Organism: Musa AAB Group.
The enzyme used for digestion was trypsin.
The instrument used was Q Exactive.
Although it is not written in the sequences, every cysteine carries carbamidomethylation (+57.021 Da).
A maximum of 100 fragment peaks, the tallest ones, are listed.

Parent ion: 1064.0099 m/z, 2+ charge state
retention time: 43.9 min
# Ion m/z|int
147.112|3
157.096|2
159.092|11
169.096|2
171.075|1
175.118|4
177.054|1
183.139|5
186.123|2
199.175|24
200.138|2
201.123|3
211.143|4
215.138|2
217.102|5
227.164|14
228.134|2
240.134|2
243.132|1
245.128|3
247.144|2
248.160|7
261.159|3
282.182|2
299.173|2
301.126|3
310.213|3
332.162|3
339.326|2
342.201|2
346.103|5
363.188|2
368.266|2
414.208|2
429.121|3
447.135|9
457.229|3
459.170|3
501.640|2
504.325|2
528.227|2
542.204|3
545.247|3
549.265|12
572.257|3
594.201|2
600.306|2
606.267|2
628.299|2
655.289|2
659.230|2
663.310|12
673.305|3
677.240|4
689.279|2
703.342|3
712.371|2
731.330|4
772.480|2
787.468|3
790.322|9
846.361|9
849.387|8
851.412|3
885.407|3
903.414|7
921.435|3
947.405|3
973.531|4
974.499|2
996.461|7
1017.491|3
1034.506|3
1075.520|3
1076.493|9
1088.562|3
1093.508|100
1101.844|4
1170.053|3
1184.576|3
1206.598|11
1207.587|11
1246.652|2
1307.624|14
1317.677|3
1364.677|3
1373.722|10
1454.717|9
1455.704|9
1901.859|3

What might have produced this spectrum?
1. LIDDDTFTIPFWNWDTK - very high

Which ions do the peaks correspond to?
y(1) (147.112), W immonium (159.092), int IP (211.143), int TI (215.138), int PF (245.128), y(2) (248.160), b(3) (342.201), y(3) (363.188), int DDDT (447.135), b(4) (457.229), int IDDD (459.170), y(4) (549.265), b(5) (572.257), b(6)-H2O (655.289), y(5) (663.310), b(6) (673.305), int PFWNW (731.330), int PFWNWD (846.361), y(6) (849.387), b(8)-H2O (903.414), b(8) (921.435), y(7) (996.461), b(9) (1034.506), y(8)-H2O (1075.520), y(8)-NH3 (1076.493), y(8) (1093.508), y(9) (1206.598), y(10) (1307.624), y(11) (1454.717)

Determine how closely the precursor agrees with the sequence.
The calculated m/z equals 1064.0071; accordingly, the error equals +2.6 ppm.

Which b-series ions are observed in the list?
b3, b4, b5, b6, b8 and b9.

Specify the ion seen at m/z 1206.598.
m/z 1206.598 is labelled y(9), which refers to the last 9 residues (IPFWNWDTK), charge 1+.

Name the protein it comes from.
(wild Malaysian banana) hypothetical protein (GSMUA_342750.1, A0A8D7EWJ4, Musa acuminata), residues 210 to 226; the same sequence is also encoded elsewhere (other genes: 6).